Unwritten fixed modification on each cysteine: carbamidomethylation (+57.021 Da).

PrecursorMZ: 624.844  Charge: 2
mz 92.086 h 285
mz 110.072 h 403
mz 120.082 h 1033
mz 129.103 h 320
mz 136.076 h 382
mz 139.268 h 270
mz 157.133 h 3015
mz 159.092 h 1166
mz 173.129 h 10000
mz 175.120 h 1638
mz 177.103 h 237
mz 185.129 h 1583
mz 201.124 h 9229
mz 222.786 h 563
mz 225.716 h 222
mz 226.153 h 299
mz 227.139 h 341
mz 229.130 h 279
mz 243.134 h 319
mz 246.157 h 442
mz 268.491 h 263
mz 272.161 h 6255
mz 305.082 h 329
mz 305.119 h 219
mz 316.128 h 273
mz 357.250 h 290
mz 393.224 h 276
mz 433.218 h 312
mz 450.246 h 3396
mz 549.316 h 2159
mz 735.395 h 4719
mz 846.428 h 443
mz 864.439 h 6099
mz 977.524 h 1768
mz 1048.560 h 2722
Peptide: SLAIEWVGFAR (confidence 0.99)
Chemical formula: C59H89N15O15; From protein: L-xylulose reductase (SMACR_02649, A0A8S9A606)
Fragment annotation: 173.129 is a2, 201.124 is b2, 272.161 is b3, 864.439 is y7, 735.395 is y6, 450.246 is y4, 157.133 is LA-28 internal, 1048.560 is y9, 549.316 is y5, 977.524 is y8, 175.120 is y1, 185.129 is LA internal, 159.092 is imm. W, 120.082 is imm. F, 846.428 is y7-18, 246.157 is y2, 243.134 is IE internal, 433.218 is y4-17, 229.130 is y2-17, 393.224 is y3, 316.128 is EW internal

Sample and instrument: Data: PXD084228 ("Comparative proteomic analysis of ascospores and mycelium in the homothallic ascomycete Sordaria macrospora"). Taxonomy: Sordaria macrospora. Recorded for this sample: genotype: wild type; medium: SWG medium. Digestion enzyme: trypsin. How were the spectra acquired? On Q Exactive HF, using HCD.